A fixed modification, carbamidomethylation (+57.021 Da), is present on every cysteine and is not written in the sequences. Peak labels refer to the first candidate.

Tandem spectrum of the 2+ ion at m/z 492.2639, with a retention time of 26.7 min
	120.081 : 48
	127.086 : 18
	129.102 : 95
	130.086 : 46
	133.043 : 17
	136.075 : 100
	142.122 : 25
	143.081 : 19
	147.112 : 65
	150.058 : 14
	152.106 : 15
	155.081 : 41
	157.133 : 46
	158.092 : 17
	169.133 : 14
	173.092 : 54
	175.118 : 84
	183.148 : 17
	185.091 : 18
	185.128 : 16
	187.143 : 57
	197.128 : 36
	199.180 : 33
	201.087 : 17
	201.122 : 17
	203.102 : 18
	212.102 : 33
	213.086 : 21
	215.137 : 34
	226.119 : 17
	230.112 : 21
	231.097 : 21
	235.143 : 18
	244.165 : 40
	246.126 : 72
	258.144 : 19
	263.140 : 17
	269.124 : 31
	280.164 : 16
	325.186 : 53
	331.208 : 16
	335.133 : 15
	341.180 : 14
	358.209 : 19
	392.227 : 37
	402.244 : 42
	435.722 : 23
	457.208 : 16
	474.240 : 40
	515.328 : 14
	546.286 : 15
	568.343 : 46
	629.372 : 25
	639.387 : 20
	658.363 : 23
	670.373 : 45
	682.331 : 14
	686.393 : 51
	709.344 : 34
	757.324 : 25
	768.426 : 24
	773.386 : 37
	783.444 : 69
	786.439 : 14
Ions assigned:
mz,ion
158.092,y1-NH3+
173.092,a2+
175.118,y1+
201.087,b2+
269.124,int PGN
331.208,y3+
392.227,y8++
402.244,y4+
515.328,y5+
629.372,y6+
686.393,y7+
783.444,y8+
Assignment: AEPGNLAGVR
Est. probability: 0.99
Elemental formula: C41H70N14O14
Error: -6.4 ppm
Bond coverage: 7 of 9
Protein match: Cytosolic Fe-S cluster assembly factor NUBP2 (Nubp2, Q9R061)
Protein positions: 9-18
Neutral mass: 982.513 Da
Order not fixed by the main ion series: A1-E2, G8-V9

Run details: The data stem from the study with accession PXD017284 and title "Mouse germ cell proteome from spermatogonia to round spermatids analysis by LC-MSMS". The material is from Mus musculus. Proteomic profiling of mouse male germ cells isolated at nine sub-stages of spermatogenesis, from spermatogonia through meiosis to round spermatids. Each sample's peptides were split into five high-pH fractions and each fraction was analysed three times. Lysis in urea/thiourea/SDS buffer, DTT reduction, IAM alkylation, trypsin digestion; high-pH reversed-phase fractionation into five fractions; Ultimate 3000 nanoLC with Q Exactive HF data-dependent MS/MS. The sample: material: male germ cells; fraction: fraction 1. The protein sample was treated with trypsin for digestion. The measurements used Q Exactive HF as the mass spectrometer and HCD for fragmentation.